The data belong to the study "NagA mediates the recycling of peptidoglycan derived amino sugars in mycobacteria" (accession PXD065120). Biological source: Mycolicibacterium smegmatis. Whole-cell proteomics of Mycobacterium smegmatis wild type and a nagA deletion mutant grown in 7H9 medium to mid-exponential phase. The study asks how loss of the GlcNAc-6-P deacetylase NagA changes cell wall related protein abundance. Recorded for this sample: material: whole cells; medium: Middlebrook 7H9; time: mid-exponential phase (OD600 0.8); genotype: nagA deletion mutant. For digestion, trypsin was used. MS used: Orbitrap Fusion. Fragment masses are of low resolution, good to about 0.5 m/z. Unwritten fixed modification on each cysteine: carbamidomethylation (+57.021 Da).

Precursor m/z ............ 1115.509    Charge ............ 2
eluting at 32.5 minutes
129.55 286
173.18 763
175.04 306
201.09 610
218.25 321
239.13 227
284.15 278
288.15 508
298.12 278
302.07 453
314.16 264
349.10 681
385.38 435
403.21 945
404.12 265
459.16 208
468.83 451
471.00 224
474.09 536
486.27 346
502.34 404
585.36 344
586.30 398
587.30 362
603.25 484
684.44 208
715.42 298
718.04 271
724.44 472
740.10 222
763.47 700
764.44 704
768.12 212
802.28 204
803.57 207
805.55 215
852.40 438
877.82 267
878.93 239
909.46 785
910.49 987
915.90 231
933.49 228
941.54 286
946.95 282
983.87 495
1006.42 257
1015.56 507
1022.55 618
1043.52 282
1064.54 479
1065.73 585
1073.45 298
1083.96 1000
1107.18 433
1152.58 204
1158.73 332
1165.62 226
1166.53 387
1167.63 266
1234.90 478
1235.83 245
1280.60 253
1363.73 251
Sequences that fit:
1. TVTGEDVTM(+15.99)EELGGAHTHMAK - 99%
Modified residues: oxidation on M9
Elemental formula: C91H148N26O35S2
Monoisotopic mass: 2229.0042 Da
Cleavages seen: 12 of 20
Organism: Mycolicibacterium smegmatis
Observed mass: 2229.003 Da
Order taken from the database: T1-V2, G4-D6, V7-M9, G14-A15, A20-K21
Ions assigned: 218.25 = y2 | 349.10 = y3 | 486.27 = y4 | 587.30 = y5 | 724.44 = y6 | 852.40 = y8 | 909.46 = y9 | 1022.55 = y10 | 1280.60 = y12 | 1015.56 = y19++ | 201.09 = b2 | 302.07 = b3 | 603.25 = b6 | 941.54 = b18++ | 805.55 = y15-H2O++ | 284.15 = b3-H2O | 684.44 = b7-H2O | 173.18 = a2